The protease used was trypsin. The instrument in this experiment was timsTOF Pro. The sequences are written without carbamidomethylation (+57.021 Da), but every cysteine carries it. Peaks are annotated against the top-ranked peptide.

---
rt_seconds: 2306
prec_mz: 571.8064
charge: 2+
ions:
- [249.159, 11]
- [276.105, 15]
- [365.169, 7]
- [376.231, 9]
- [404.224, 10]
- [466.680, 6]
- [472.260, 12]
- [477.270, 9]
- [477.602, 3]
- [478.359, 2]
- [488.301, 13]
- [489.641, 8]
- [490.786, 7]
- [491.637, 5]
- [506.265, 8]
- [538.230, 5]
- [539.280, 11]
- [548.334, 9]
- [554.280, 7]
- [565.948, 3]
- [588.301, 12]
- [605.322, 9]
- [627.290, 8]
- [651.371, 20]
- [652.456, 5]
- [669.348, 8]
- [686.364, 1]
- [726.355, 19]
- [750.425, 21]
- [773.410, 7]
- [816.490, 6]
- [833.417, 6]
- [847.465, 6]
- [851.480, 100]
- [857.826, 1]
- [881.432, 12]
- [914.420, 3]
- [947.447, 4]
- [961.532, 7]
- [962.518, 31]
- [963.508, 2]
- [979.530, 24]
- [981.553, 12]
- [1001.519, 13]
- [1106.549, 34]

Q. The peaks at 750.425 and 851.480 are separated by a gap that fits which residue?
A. For a gap of 101.055, the match is threonine (T), with residue mass 101.048.

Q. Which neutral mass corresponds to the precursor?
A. 1141.598 Da, where the mass equals 2 times (m/z − 1.00728).

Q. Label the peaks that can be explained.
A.
m/z 488.301: y4+
m/z 651.371: y5+ +Y
m/z 750.425: y6+ +V
m/z 851.480: y7+ +T
m/z 979.530: y8+ +Q
m/z 961.532: y8-H2O+
m/z 962.518: y8-NH3+

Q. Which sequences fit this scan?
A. {"YQTVYLVEK": "very strong, 99%"}

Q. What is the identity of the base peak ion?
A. The peak at m/z 851.480 comes from y7+, that is, the last 7 residues (TVYLVEK), charge 1+.